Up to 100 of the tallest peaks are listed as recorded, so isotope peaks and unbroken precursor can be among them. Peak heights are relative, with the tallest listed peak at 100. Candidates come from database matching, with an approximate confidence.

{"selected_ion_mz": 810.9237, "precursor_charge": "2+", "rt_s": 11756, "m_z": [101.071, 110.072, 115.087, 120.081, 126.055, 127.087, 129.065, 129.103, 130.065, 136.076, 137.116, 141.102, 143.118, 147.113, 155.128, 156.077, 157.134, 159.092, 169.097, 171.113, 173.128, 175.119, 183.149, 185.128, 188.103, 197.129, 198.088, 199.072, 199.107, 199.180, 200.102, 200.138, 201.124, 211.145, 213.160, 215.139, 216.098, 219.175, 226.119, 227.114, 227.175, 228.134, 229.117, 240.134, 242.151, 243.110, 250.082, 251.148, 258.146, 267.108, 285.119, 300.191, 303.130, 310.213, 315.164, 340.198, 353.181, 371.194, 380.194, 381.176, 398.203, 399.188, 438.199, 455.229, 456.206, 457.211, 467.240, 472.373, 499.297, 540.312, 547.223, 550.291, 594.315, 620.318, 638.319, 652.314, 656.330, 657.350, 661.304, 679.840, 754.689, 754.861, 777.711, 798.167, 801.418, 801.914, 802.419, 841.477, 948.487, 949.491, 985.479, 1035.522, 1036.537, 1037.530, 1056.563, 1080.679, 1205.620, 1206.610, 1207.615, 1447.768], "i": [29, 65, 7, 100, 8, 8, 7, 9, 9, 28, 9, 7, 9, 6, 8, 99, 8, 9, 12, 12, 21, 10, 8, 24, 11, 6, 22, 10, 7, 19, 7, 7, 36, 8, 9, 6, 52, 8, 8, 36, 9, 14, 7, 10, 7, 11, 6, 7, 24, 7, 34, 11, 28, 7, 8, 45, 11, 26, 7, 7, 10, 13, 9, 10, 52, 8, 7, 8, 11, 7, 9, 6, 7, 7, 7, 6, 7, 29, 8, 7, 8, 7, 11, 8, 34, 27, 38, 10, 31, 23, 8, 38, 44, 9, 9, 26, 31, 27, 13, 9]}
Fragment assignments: a1 = 101.071, Imm-H = 110.072, Imm-F = 120.081, internal LG-28 = 143.118, y1 = 156.077, internal LA-28 = 157.134, internal LG = 171.113, internal SL-28 = 173.128, internal LA = 185.128, a2 = 188.103, b2-18 = 198.088, b2-17 = 199.072, internal IL-28 = 199.180, internal SL = 201.124, b2 = 216.098, y2 = 227.114, internal IL = 227.175, internal SLG-18 = 240.134, internal SLG = 258.146, b3-18 = 285.119, b3 = 303.130, internal NSI = 315.164, y3 = 340.198, b4-18 = 398.203, b4-17 = 399.188, b5-18 = 455.229, b5-17 = 456.206, b5-17 M+1 = 457.211, y5 = 540.312, y11-18^2 = 594.315, b7-17 = 656.330, y7 = 801.418, p-17^2 = 802.419, y8 = 948.487, y8 M+1 = 949.491, y9 = 1035.522, y11 = 1205.620, b14-18 = 1447.768
Possible peptides:
- QSSLGLSFFNSILAH	99%
Formula: C74H113N19O22; Precursor mass error: +1.3 ppm; Intensity explained: 61%; Bonds covered: 10 of 14; Source protein: VPS35 endosomal protein-sorting factor-like (VPS35L, Q7Z3J2); Organism: Homo sapiens; Neutral mass: 1619.833 Da

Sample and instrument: Origin (species): Homo sapiens. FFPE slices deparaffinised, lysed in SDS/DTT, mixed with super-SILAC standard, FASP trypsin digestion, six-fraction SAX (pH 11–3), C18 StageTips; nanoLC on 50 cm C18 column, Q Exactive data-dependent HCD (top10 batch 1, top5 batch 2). Sample details: material: formalin-fixed paraffin-embedded tumor tissue; clinical group: diffuse large B-cell lymphoma; mixed: patient tumor and super-SILAC cell line standard; extract: tryptic peptides, strong anion exchange fractionation. Fragmented using HCD.